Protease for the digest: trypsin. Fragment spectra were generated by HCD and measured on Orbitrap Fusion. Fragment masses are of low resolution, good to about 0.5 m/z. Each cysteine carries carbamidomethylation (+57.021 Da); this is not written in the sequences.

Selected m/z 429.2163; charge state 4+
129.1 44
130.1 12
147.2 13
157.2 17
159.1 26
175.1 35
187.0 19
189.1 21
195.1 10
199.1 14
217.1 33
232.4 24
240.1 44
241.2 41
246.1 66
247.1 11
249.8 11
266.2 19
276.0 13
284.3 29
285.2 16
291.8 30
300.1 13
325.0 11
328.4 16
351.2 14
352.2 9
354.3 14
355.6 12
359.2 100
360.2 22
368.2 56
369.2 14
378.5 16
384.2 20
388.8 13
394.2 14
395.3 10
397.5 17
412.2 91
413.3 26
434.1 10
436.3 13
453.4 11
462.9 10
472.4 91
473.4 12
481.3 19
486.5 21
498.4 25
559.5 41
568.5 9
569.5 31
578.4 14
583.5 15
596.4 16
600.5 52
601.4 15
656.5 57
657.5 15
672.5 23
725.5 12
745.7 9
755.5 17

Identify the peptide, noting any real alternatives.
1) EGRSPSESEVSATLHK (confident)

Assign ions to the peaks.
129.1 = y1-H2O, 147.2 = y1, 159.1 = a2, 187.0 = b2, 266.2 = y2-H2O, 284.3 = y2, 397.5 = y3, 412.2 = b4-H2O, 413.3 = b4-H2O isotope, 486.5 = y9(2+), 498.4 = y4, 569.5 = y5, 596.4 = b6-H2O, 656.5 = y6, 657.5 = y6 isotope, 755.5 = y7

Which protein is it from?
MBL fold metallo-hydrolase (BK022_09665, A0A1S1PA35), residues 207 to 222; it is shared, with other genes numbering 1.